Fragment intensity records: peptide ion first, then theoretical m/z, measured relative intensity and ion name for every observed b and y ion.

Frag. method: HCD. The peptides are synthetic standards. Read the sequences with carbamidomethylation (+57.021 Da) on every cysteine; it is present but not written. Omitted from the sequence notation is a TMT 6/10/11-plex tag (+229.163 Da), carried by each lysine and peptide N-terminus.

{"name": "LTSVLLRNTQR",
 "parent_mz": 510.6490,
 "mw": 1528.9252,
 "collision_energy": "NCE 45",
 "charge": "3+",
 "peakList": [[175.119,0.730,"y1"],[303.178,0.100,"y2"],[337.688,0.020,"y5(2+)"],[343.254,0.290,"b1"],[394.230,0.020,"y6(2+)"],[404.225,0.120,"y3"],[444.302,0.370,"b2"],[450.772,0.020,"y7(2+)"],[506.839,0.060,"b7(2+)"],[518.268,0.280,"y4"],[531.334,1.000,"b3"],[543.823,0.040,"y9(2+)"],[563.861,0.040,"b8(2+)"],[594.346,0.080,"y10(2+)"],[630.402,0.540,"b4"],[674.369,0.010,"y5"],[678.414,0.040,"b10(2+)"],[743.486,0.230,"b5"],[787.453,0.010,"y6"],[856.570,0.050,"b6"],[900.537,0.010,"y7"],[999.606,0.010,"y8"],[1086.638,0.010,"y9"]]}

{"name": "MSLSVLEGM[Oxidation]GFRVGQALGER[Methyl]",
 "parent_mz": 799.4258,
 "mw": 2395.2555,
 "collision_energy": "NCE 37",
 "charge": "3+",
 "peakList": [[189.135,1.000,"y1"],[361.211,0.350,"b1"],[375.199,0.080,"y3"],[448.243,0.290,"b2"],[488.283,0.150,"y4"],[500.288,0.050,"y9(2+)"],[559.320,0.130,"y5"],[561.327,0.270,"b3"],[602.333,0.340,"y11(2+)"],[648.359,0.450,"b4"],[687.378,0.120,"y6"],[704.362,0.160,"y13(2+)"],[744.400,0.460,"y7"],[747.427,0.660,"b5"],[843.468,0.350,"y8"],[860.511,0.360,"b6"],[989.554,0.440,"b7"],[1018.533,0.070,"y19(2+)"],[1046.575,0.070,"b8"],[1104.571,0.080,"b19(2+)"]]}

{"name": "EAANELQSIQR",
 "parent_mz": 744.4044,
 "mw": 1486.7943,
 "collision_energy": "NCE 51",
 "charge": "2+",
 "peakList": [[175.119,0.690,"y1"],[303.178,0.130,"y2"],[359.213,0.980,"b1"],[416.262,0.060,"y3"],[430.250,0.820,"b2"],[501.287,0.690,"b3"],[503.294,0.060,"y4"],[615.330,1.000,"b4"],[631.352,0.030,"y5"],[744.373,0.760,"b5"],[857.457,0.100,"b6"],[985.515,0.020,"b7"]]}

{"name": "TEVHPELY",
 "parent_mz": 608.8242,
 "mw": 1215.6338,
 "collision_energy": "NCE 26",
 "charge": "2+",
 "peakList": [[182.081,0.020,"y1"],[295.165,0.070,"y2"],[348.698,0.160,"b4(2+)"],[397.224,0.030,"b5(2+)"],[460.260,0.130,"b2"],[461.745,1.000,"b6(2+)"],[518.287,0.610,"b7(2+)"],[521.261,0.370,"y4"],[559.329,0.270,"b3"],[658.320,0.020,"y5"],[696.388,0.840,"b4"],[757.388,0.010,"y6"],[922.483,0.020,"b6"]]}

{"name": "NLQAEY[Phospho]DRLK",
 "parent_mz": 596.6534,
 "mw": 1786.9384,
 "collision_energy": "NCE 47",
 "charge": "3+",
 "peakList": [[323.234,0.360,"y3(2+)"],[344.213,1.000,"b1"],[376.276,0.730,"y1"],[380.748,0.020,"y4(2+)"],[457.297,0.430,"b2"],[489.360,0.360,"y2"],[502.262,0.060,"y5(2+)"],[585.356,0.370,"b3"],[602.302,0.030,"y7(2+)"],[645.461,0.050,"y3"],[650.300,0.020,"b8(2+)"],[656.393,0.140,"b4"],[706.842,0.010,"b9(2+)"],[722.874,0.020,"y9(2+)"],[785.435,0.100,"b5"],[1028.465,0.010,"b6"],[1143.492,0.030,"b7"],[1203.597,0.030,"y7"]]}